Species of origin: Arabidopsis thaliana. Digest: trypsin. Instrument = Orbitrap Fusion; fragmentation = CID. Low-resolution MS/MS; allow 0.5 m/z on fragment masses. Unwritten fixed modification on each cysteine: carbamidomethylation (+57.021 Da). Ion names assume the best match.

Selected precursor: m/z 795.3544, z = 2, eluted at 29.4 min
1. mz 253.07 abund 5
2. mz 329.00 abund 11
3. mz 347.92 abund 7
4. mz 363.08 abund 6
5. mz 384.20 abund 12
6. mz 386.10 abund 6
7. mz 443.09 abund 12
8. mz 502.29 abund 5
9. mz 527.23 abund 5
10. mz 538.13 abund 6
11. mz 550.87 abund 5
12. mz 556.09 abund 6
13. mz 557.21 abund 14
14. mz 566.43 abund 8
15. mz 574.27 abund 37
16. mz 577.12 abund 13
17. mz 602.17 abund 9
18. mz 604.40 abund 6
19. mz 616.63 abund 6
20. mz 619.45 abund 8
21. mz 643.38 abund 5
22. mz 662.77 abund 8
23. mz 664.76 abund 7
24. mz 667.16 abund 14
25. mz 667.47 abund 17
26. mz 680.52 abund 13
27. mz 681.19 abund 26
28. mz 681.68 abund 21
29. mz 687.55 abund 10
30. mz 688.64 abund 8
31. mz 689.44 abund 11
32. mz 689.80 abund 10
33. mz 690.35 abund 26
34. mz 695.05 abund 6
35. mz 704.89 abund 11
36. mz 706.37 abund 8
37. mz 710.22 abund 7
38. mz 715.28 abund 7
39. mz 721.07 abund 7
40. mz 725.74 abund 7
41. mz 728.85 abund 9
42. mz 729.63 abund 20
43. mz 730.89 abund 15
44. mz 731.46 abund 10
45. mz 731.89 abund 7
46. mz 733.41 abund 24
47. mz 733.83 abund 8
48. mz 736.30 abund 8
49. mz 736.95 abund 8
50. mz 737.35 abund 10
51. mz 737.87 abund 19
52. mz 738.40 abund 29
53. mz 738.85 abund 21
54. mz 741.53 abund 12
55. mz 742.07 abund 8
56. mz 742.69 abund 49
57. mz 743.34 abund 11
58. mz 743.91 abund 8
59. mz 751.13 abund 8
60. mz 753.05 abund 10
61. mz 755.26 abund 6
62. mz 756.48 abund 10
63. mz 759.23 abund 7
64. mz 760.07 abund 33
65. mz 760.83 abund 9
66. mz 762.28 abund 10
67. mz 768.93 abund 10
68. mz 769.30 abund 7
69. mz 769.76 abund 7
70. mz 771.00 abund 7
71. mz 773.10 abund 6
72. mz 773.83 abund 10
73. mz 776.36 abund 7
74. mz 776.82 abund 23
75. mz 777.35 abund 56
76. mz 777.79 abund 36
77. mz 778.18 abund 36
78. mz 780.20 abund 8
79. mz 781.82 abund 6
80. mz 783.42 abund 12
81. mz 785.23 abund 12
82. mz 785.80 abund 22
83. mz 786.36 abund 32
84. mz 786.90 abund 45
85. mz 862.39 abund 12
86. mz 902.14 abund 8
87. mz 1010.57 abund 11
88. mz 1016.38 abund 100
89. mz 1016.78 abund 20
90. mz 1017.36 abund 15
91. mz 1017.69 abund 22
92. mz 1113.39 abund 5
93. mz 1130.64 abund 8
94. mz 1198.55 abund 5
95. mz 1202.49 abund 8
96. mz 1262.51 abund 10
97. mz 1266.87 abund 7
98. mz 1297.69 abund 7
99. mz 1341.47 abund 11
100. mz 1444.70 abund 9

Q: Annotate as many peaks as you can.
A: 329.00 = b(3), 443.09 = b(4)-NH3, 557.21 = b(5)-NH3, 574.27 = b(5), 619.45 = y(5), 643.38 = a(6), 690.35 = y(6), 710.22 = b(7)-H2O, 738.85 = y(14)^2+, 785.23 = b(8), 786.36 = precursor-H2O^2+, 862.39 = y(8), 1016.38 = y(10), 1113.39 = y(11)-NH3, 1130.64 = y(11)

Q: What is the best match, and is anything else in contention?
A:
  LTNMNPGGDASNQDR - confident, 99%

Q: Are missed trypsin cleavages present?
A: None present.

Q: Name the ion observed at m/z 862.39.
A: That peak, m/z 862.39, is y(8): the last 8 residues (GDASNQDR), charge 1+.

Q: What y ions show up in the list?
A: y5, y6, y8, y10, y11 and y14.

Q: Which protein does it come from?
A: Transmembrane protein (At5g09995, Q8GW90), residues 191 to 205.